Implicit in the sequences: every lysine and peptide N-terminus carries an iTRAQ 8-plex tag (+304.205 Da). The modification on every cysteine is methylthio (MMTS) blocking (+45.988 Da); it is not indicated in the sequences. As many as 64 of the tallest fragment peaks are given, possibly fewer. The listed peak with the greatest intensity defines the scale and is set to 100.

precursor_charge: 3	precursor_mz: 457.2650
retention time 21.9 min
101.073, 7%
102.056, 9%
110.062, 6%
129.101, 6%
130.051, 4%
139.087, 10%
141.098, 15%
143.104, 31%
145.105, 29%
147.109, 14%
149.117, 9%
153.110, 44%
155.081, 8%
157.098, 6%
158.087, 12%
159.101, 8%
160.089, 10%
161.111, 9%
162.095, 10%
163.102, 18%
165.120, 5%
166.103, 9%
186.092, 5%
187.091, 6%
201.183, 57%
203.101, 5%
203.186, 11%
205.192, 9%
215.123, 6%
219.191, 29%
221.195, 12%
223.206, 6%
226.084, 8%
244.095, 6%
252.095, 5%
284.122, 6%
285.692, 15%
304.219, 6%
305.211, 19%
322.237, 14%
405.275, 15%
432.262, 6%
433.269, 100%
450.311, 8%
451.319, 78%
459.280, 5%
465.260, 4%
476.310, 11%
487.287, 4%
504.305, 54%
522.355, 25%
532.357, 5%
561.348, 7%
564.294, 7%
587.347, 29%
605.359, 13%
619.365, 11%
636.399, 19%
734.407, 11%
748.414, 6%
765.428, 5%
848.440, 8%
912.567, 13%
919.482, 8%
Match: QATENAK
Estimated confidence: 90%
Calculated mass: 1368.7823 Da; Matched intensity: 46%; Bonds covered: 6 of 6; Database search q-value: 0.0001; Source protein: Elongation factor 1-gamma (EEF1G, P26641); Position in protein: 126-132; Species: Homo sapiens; Neutral mass: 1368.773 Da; Residues the ladder does not order: none
Peak labels: 102.06 = immonium E | 226.08 = EN-H2O internal | 244.10 = EN internal | 305.21 = intact tag | 405.28 = a1 | 433.27 = b1 | 451.32 = y1 | 476.31 = a2 | 487.29 = b2-NH3 | 504.31 = b2 | 522.36 = y2 | 587.35 = b3-H2O | 605.36 = b3 | 619.37 = y3-NH3 | 636.40 = y3 | 734.41 = b4 | 748.41 = y4-NH3 | 765.43 = y4 | 848.44 = b5 | 919.48 = b6

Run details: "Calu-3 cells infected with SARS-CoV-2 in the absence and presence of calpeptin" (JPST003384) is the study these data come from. Sampled organism(s): Homo sapiens. Proteolysis: trypsin. Acquisition was done on TripleTOF 5600.